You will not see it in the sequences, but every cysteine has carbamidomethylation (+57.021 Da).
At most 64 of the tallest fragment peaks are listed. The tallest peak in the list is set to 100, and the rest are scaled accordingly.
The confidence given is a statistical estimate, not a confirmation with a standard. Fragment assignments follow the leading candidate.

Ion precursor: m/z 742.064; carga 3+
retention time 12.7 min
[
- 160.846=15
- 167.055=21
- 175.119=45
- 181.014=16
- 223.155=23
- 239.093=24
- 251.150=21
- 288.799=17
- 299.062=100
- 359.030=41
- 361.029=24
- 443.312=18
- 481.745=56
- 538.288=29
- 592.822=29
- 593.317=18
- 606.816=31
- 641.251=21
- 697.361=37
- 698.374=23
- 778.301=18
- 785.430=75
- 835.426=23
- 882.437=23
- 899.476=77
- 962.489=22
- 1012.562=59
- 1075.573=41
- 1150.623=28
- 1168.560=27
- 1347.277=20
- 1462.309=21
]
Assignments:
y1 175.119
internal LH-28 223.155
internal LH 251.150
b9^2 481.745
b10^2 538.288
b11^2 606.816
b7 697.361
y7 785.430
y8-17 882.437
y8 899.476
b9 962.489
y9 1012.562
b10 1075.573
Possible sequences:
#1 RTPGVGEHQLHINPQAAKDR, fairly high
Modified residues: none; Molecular formula: C94H154N34O29; Calculated monoisotopic mass: 2223.1621 Da

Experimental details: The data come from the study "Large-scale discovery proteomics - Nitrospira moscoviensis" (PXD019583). Biological source: Nitrospira moscoviensis. Protease for the digest: trypsin. Measurements were performed with Q Exactive as the instrument.